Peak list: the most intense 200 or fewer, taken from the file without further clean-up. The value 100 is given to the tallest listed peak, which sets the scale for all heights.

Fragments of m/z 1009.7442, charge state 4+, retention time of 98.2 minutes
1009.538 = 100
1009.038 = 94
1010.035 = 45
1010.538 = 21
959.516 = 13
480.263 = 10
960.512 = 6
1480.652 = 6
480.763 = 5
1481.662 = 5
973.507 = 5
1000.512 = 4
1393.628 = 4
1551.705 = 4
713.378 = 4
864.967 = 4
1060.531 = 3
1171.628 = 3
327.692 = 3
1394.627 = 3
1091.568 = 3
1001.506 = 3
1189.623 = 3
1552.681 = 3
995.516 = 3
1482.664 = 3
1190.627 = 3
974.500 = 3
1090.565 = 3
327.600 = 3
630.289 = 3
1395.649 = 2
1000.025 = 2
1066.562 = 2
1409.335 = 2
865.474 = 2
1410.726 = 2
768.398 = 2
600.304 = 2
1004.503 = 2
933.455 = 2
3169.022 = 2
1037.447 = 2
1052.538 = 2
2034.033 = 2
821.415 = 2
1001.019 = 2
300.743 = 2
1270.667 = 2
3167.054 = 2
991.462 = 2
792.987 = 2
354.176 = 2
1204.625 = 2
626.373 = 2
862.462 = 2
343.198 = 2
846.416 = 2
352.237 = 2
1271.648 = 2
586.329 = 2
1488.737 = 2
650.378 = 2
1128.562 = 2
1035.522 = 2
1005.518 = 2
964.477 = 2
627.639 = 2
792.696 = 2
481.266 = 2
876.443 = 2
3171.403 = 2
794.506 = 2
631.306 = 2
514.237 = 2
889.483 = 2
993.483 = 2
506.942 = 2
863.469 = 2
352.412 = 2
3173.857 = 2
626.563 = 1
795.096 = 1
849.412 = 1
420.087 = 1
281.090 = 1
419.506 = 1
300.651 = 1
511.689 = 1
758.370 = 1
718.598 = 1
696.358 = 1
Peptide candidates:
- TQLEQLYQWAQVKPNSNQVNLASCCVMPPDLTAFAK [probable, 90%]
Modified residues: none
Molecular formula: C178H279N47O54S3
Calculated mass: 4034.9693 Da
Matched intensity: 16%
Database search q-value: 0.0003
Organism: Homo sapiens
Peaks accounted for: y(9) 959.516, y(9)++ 480.263, y(9) M+1 960.512, y(9)++ M+1 480.763, b(6) 713.378, y(11)-H2O 1171.628, y(10) M+1 1091.568, y(11) 1189.623, y(11) M+1 1190.627, y(10) 1090.565, y(13) 1395.649, b(5) 600.304, b(8) 1004.503, y(8) 862.462, b(3) 343.198, b(12) 1488.737, y(6) 650.378, b(19)++ 1128.562, y(9)++ M+2 481.266, b(7) 876.443, internal QWAQ 514.237, y(8) M+1 863.469, b(6)-NH3 696.358

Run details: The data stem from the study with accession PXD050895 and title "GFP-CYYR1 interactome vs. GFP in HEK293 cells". organism=Homo sapiens. The proteins were cleaved with trypsin. Measured on Q Exactive HF-X (HCD).